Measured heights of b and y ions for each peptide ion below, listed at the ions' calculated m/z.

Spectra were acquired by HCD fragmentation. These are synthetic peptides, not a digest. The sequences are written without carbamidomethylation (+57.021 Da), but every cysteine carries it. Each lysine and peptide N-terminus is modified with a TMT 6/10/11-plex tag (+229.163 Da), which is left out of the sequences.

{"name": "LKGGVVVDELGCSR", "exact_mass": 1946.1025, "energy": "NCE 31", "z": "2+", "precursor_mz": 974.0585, "ions": {"175.119": [150, "y1+"],"262.151": [40, "y2+"],"343.254": [130, "b1+"],"422.182": [30, "y3+"],"479.203": [80, "y4+"],"592.287": [340, "y5+"],"613.897": [90, "b8++"],"678.419": [90, "b9++"],"700.512": [180, "b2+"],"721.330": [999, "y6+"],"734.961": [50, "b10++"],"763.471": [40, "b11++"],"802.935": [190, "y13++"],"814.555": [40, "b4+"],"836.357": [70, "y7+"],"843.487": [40, "b12++"],"887.003": [100, "b13++"],"913.624": [100, "b5+"],"935.425": [50, "y8+"],"1012.692": [120, "b6+"],"1034.494": [80, "y9+"],"1111.760": [100, "b7+"],"1133.562": [40, "y10+"],"1190.583": [60, "y11+"],"1226.787": [919, "b8+"],"1247.605": [300, "y12+"],"1355.830": [170, "b9+"]}}

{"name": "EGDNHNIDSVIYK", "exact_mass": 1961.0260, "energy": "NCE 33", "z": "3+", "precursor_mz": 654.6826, "ions": {"376.276": [260, "y1+"],"391.685": [350, "b5++"],"448.707": [999, "b6++"],"505.249": [250, "b7++"],"531.261": [170, "b3+"],"539.339": [569, "y2+"],"562.762": [470, "b8++"],"606.278": [300, "b9++"],"645.304": [240, "b4+"],"652.423": [549, "y3+"],"655.812": [70, "b10++"],"712.354": [40, "b11++"],"716.393": [20, "y10++"],"751.492": [110, "y4+"],"782.363": [90, "b5+"],"838.524": [190, "y5+"],"896.406": [20, "b6+"],"953.551": [240, "y6+"],"1066.635": [80, "y7+"],"1180.677": [30, "y8+"]}}

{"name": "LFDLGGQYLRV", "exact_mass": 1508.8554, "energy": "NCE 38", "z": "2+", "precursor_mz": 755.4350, "ions": {"118.086": [20, "y1+"],"274.187": [80, "y2+"],"343.254": [729, "b1+"],"387.271": [60, "y3+"],"490.323": [190, "b2+"],"550.335": [40, "y4+"],"605.350": [999, "b3+"],"678.393": [30, "y5+"],"696.896": [20, "b10++"],"718.434": [190, "b4+"],"735.415": [40, "y6+"],"775.455": [170, "b5+"],"792.436": [160, "y7+"],"832.477": [150, "b6+"],"905.520": [539, "y8+"],"960.535": [270, "b7+"],"1020.547": [80, "y9+"],"1123.599": [70, "b8+"],"1167.616": [100, "y10+"],"1236.683": [50, "b9+"]}}